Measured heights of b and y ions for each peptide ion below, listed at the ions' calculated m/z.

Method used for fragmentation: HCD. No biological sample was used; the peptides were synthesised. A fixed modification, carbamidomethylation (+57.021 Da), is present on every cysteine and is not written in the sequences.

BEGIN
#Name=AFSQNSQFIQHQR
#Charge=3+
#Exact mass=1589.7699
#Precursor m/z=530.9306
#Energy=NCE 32
| m/z | интенсивность (%) | отнесение |
| --- | --- | --- |
| 175.12 | 44 | y(1)+ |
| 219.11 | 55 | b(2)+ |
| 303.18 | 33 | y(2)+ |
| 440.24 | 73 | y(3)+ |
| 522.27 | 53 | y(8)++ |
| 568.30 | 100 | y(4)+ |
| 579.29 | 59 | y(9)++ |
| 681.38 | 73 | y(5)+ |
| 686.84 | 92 | y(11)++ |
| 828.45 | 59 | y(6)+ |
| 956.51 | 26 | y(7)+ |
| 1043.54 | 33 | y(8)+ |
END

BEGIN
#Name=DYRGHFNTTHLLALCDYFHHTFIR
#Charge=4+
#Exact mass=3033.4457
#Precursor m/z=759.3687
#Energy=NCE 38
| m/z | интенсивность (%) | отнесение |
| --- | --- | --- |
| 175.12 | 67 | y(1)+ |
| 288.20 | 15 | y(2)+ |
| 337.19 | 22 | y(5)++ |
| 405.72 | 21 | y(6)++ |
| 435.27 | 17 | y(3)+ |
| 445.70 | 16 | b(7)++ |
| 496.22 | 12 | b(8)++ |
| 536.32 | 72 | y(4)+ |
| 560.79 | 14 | y(8)++ |
| 615.28 | 65 | b(10)++ |
| 629.28 | 28 | b(5)+ |
| 648.33 | 12 | y(15)+++ |
| 671.82 | 34 | b(11)++ |
| 673.38 | 100 | y(5)+ |
| 698.32 | 12 | y(10)++ |
| 728.36 | 35 | b(12)++ |
| 754.86 | 18 | y(11)++ |
| 763.88 | 34 | b(13)++ |
| 790.38 | 21 | y(12)++ |
| 810.44 | 63 | y(6)+ |
| 820.42 | 18 | b(14)++ |
| 846.92 | 16 | y(13)++ |
| 903.46 | 11 | y(14)++ |
| 957.51 | 41 | y(7)+ |
| 957.95 | 22 | b(16)++ |
| 1092.49 | 20 | b(9)+ |
| 1120.57 | 15 | y(8)+ |
| 1235.60 | 16 | y(9)+ |
| 1395.63 | 15 | y(10)+ |
END

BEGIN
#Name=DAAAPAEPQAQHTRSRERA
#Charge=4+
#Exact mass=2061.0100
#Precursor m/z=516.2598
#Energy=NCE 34
| m/z | интенсивность (%) | отнесение |
| --- | --- | --- |
| 187.07 | 25 | b(2)+ |
| 246.16 | 1 | y(2)+ |
| 258.11 | 25 | b(3)+ |
| 329.15 | 4 | b(4)+ |
| 375.20 | 1 | y(3)+ |
| 438.24 | 1 | y(7)++ |
| 479.59 | 13 | y(12)+++ |
| 506.77 | 1 | y(8)++ |
| 522.60 | 5 | y(13)+++ |
| 546.28 | 7 | y(14)+++ |
| 570.80 | 1 | y(9)++ |
| 578.63 | 100 | y(15)+++ |
| 602.31 | 16 | y(16)+++ |
| 606.32 | 2 | y(10)++ |
| 625.99 | 6 | y(17)+++ |
| 670.35 | 1 | y(11)++ |
| 718.88 | 25 | y(12)++ |
| 783.40 | 7 | y(13)++ |
| 818.92 | 8 | y(14)++ |
| 867.44 | 3 | y(15)++ |
END